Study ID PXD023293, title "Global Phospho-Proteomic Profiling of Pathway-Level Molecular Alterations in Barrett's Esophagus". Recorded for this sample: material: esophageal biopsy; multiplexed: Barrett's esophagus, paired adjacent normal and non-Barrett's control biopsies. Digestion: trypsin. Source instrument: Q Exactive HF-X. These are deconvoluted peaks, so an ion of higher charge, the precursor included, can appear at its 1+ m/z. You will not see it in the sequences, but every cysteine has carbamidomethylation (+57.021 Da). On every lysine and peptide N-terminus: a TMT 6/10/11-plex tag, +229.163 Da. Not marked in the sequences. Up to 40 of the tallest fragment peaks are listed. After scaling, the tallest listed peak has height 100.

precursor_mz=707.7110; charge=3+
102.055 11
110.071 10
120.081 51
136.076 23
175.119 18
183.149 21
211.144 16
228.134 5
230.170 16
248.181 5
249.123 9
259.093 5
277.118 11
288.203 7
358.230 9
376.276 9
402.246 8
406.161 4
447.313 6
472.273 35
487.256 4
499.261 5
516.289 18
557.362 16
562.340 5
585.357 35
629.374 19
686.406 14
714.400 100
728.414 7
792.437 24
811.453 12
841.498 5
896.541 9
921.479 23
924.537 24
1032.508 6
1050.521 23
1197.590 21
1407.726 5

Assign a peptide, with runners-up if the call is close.
QNLEPLFEQ[Deamidated]YINNLR (confidence 99%)

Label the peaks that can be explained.
| m/z | ion |
|---|---|
| 102.055 | imm. E |
| 120.081 | imm. F |
| 136.076 | imm. Y |
| 175.119 | y1 |
| 183.149 | int(PL-CO) |
| 211.144 | int(PL) |
| 228.134 | int(NL) |
| 230.170 | whole tag |
| 249.123 | int(FE-CO) |
| 259.093 | int(EQ[Deamidated]) |
| 277.118 | int(FE) |
| 288.203 | y2 |
| 358.230 | b1 |
| 402.246 | y3 |
| 406.161 | int(FEQ[Deamidated]) |
| 472.273 | b2 |
| 487.256 | int(EPLF) |
| 499.261 | y4-NH3 |
| 516.289 | y4 |
| 557.362 | a3 |
| 585.357 | b3 |
| 629.374 | y5 |
| 686.406 | a4 |
| 714.400 | b4 |
| 792.437 | y6 |
| 811.453 | b5 |
| 896.541 | a6 |
| 921.479 | y7 |
| 924.537 | b6 |
| 1032.508 | y8-H2O |
| 1050.521 | y8 |
| 1197.590 | y9 |
| 1407.726 | y11 |

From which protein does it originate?
Keratin, type II cytoskeletal 5 (KRT5, P13647), residues 213 to 227; number of other genes with the same peptide: 3.